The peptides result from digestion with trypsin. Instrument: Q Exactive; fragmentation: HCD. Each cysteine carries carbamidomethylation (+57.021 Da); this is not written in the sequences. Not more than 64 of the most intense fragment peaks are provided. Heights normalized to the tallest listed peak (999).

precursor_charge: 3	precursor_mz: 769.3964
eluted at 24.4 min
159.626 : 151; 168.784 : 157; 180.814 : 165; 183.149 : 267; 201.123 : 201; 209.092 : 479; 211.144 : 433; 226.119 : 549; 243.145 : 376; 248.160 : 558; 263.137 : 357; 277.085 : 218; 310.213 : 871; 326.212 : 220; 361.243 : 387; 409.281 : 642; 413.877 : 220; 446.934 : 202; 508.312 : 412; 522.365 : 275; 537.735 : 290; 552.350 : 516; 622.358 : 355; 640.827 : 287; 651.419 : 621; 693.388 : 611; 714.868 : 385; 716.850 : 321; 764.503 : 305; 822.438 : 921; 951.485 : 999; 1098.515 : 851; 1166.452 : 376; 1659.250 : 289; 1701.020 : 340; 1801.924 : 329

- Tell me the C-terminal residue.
  K = lysine.

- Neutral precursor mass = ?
  2305.167 Da = 3 × (m/z − 1.00728).

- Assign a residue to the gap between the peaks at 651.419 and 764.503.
  Between the peaks lies a gap of 113.084, matching leucine or isoleucine (L/I), for which the residue mass is 113.084.

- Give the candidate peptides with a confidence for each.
  NKPLVVIGGGDSAM[+15.9949]EEANFLTK (confident, 99%)

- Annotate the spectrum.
  248.160 = y2, 361.243 = y3, 508.312 = y4, 622.358 = y5, 693.388 = y6, 822.438 = y7, 951.485 = y8, 1098.515 = y9, 243.145 = b2, 552.350 = b5, 651.419 = b6, 326.212 = b6++, 764.503 = b7, 226.119 = b2-NH3, 183.149 = PL-CO internal, 211.144 = PL internal, 277.085 = M[+15.9949]E internal, 310.213 = PLV internal, 409.281 = PLVV internal, 522.365 = PLVVI internal

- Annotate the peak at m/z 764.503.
  The ion at m/z 764.503 is b7, corresponding to the first 7 residues (NKPLVVI), charge 1+.